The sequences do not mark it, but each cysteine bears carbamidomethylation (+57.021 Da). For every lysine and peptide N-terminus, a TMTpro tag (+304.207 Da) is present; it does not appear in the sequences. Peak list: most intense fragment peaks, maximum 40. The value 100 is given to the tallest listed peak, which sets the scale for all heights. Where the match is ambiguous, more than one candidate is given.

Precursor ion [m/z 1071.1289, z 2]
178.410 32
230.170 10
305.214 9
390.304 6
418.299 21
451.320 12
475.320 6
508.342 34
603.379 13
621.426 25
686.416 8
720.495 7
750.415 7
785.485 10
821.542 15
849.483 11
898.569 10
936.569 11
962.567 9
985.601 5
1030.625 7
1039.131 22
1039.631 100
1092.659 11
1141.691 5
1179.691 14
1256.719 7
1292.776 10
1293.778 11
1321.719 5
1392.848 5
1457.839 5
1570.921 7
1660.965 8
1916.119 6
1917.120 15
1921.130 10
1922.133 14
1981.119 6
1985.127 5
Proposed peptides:
1) LGQM[Oxidation]VLSGVDTVLGK	99%
PTMs: oxidation on M4 | Error: +0.5 ppm | Bonds covered: 13 of 14 | Taxon: Homo sapiens | Neutral mass: 2140.243 Da
Interpreted peaks:
y1 +K: 451.320
y2 +G: 508.342
y3 +L: 621.426
y4 +V: 720.495
y5 +T: 821.542
y6 +D: 936.569
y8 +GV: 1092.659
y9 +S: 1179.691
y10 +L: 1292.776
b1 +L: 418.299
b2 +G: 475.320
b3 +Q: 603.379
b4 +M[Oxidation]: 750.415
b5 +V: 849.483
b6 +L: 962.567
b4-CH4SO: 686.416
b5-CH4SO: 785.485
b6-CH4SO: 898.569
b7-CH4SO: 985.601
b9-CH4SO: 1141.691
b10-CH4SO: 1256.719
a1: 390.304
p-CH4SO(2+): 1039.131
tag ion: 305.214
y10 isotope: 1293.778

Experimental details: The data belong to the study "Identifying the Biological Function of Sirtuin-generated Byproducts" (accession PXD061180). The sample comes from Homo sapiens. Experimental condition: strain: HCT116; material: cell lysate; extract: soluble fraction after 48-58 °C heat gradient; multiplexed treatments: water control, O-acetyl-ADP-ribose, ADP-ribose, nicotinamide, NAD, AMP (1 mM each). Peptides were generated by digestion with trypsin. Setup: Orbitrap Fusion Lumos, HCD.